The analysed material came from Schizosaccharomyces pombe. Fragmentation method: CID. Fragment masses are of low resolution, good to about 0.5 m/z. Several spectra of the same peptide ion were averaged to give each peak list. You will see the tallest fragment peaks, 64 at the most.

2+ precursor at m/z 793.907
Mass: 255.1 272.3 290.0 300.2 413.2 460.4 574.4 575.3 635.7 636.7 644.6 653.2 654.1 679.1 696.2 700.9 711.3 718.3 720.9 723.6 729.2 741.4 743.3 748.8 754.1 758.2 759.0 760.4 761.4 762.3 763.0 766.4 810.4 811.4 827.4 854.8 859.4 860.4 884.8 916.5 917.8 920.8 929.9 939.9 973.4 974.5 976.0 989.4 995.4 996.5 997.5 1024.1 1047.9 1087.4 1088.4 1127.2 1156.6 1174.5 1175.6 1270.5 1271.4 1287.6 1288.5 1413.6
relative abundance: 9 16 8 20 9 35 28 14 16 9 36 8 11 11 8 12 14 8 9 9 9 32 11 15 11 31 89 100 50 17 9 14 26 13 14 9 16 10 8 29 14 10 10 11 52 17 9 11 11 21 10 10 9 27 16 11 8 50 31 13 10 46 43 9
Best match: WILSNGGVWNGIDR
Probability correct: 0.99
Also possible: none found
Elemental formula: C72H107N21O20
Assignments: 290.0 y2; 460.4 y4; 574.4 y5; 760.4 y6; 859.4 y7; 916.5 y8; 973.4 y9; 1087.4 y10; 1174.5 y11; 1287.6 y12; 644.6 y12++; 700.9 y13++; 300.2 b2; 413.2 b3; 827.4 b8; 743.3 y6-NH3; 653.2 b6-H2O; 711.3 b7-NH3; 810.4 b8-NH3; 996.5 b9-NH3; 1156.6 a11 or y11-H2O; 575.3 y5 iso1; 761.4 y6 iso1; 811.4 b8-NH3 iso1; 860.4 y7 iso1; 974.5 y9 iso1; 997.5 b9-NH3 iso1; 1088.4 y10 iso1; 1175.6 y11 iso1; 1288.5 y12 iso1